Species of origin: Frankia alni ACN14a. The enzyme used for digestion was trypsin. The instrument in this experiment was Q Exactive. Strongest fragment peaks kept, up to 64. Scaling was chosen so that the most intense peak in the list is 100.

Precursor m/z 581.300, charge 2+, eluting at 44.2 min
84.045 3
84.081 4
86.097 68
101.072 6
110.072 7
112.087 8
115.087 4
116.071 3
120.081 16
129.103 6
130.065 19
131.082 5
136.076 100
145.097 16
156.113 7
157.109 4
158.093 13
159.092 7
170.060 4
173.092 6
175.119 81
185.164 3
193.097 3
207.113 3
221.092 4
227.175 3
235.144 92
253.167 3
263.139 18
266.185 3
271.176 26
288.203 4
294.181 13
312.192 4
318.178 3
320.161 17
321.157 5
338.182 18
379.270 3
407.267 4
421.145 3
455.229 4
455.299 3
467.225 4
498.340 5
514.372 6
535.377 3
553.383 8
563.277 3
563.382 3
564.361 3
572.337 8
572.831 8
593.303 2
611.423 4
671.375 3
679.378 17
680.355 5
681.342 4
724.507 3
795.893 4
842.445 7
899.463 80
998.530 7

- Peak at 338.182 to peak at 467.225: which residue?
  That is a gap of 129.043, so it matches glutamate (E) (residue mass 129.043).

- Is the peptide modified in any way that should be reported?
  No reportable modification.

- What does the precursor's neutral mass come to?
  1160.585 Da = 2 × (m/z − 1.00728).

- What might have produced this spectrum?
  YVGYVLEYR
Posterior probability: 99%

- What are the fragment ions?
    84.045 Imm-E-H2O
  86.097 Imm-L/I
  112.087 Imm-R-NH3
  136.076 Imm-Y
  157.109 y1-H2O
  158.093 y1-NH3
  175.119 y1
  193.097 int. GY-CO
  221.092 int. GY
  235.144 a2
  263.139 b2
  320.161 b3
  321.157 y2-NH3
  338.182 y2
  467.225 y3
  563.277 y4-NH3
  679.378 y5
  842.445 y6
  899.463 y7
  998.530 y8

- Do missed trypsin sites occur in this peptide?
  None present.

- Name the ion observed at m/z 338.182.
  Assignment for m/z 338.182: y2, i.e. the last 2 residues (YR), charge 1+.